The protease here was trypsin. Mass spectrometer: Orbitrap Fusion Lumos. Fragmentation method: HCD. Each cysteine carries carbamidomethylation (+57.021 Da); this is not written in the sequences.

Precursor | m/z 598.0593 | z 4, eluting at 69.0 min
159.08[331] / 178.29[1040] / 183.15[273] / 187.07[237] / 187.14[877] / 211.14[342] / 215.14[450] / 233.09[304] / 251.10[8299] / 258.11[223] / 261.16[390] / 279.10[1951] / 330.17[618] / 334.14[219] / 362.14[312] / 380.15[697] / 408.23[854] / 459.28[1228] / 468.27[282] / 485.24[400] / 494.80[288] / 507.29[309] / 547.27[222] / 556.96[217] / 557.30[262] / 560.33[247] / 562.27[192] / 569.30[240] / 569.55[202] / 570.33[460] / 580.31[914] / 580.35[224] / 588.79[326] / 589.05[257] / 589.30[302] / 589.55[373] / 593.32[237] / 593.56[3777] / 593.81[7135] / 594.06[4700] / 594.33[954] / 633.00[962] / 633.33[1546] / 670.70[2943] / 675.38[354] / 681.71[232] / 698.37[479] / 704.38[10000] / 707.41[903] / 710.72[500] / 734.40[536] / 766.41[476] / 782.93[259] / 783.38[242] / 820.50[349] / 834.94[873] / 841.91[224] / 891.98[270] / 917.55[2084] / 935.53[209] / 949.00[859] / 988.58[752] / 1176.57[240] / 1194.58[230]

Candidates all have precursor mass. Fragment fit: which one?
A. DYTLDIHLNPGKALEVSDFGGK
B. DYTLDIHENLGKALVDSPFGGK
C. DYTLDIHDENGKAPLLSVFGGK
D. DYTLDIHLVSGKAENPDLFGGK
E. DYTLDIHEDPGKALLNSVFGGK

Answer: C
Matched ions (b and y): 11 for A, 12 for B, 20 for C, 11 for D and 14 for E.

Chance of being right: 99%
Assignments: y20+++ at 704.38, a2+ at 251.10, precursor-NH3++++ at 593.81, precursor-NH3++++ iso1 at 594.06, precursor-H2O++++ at 593.56, y19+++ at 670.70, y9+ at 917.55, b2+ at 279.10, y18+++ iso1 at 633.33, y9++ at 459.28, y18+++ at 633.00, y6+ at 594.33, y7+ at 707.41, internal TL-CO at 187.14, y16++ at 834.94, y18++ at 949.00, y4+ at 408.23, y10+ at 988.58, b3+ at 380.15, internal TLD at 330.17, y15++ at 766.41, internal TL at 215.14, y3+ at 261.16, y8+ at 820.50, internal PL at 211.14, b3-H2O+ at 362.14, y5+ at 507.29, y10++ at 494.80, internal PL-CO at 183.15, y16+++ iso1 at 557.30, y21++++ at 569.30, b15++ at 841.91, y16+++ at 556.96, y21++++ iso1 at 569.55